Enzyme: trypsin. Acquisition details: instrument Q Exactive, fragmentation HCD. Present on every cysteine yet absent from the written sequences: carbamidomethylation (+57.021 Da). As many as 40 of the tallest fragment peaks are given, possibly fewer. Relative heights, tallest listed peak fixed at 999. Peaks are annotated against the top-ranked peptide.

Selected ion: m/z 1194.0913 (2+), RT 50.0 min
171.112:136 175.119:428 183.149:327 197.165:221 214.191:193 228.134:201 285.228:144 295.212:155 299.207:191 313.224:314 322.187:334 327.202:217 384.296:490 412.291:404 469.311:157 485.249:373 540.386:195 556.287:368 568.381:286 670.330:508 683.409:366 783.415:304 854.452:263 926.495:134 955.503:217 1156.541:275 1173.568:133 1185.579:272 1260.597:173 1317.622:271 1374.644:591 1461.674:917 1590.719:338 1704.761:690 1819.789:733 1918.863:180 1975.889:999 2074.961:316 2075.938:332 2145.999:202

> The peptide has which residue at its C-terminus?
Arginine, symbol R.

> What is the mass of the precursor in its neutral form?
From (m/z − 1.00728) × 2 we get 2386.168 Da.

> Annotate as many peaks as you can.
171.11	internal AV
175.12	y1
214.19	a2
228.13	internal LN
285.23	a3
295.21	b3-H2O
313.22	b3
322.19	y2
327.20	internal AVGV
384.30	a4
412.29	b4
469.31	b5
485.25	y3
540.39	a6
556.29	y4
568.38	b6
670.33	y5
683.41	b7
783.42	y6
854.45	y7
926.50	b9
955.50	y8
1156.54	y9-NH3
1173.57	y9
1185.58	p-NH3^2+
1260.60	y10
1317.62	y11
1374.64	y12
1461.67	y13
1590.72	y14
1704.76	y15
1819.79	y16
1918.86	y17
1975.89	y18
2074.96	y19
2146.00	y20

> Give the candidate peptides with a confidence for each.
  KIAVGVDNESGGSW(+31.99)TALNAYFR (high, 90%)

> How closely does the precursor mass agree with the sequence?
A theoretical m/z of 1194.0849 puts the error at +5.3 ppm.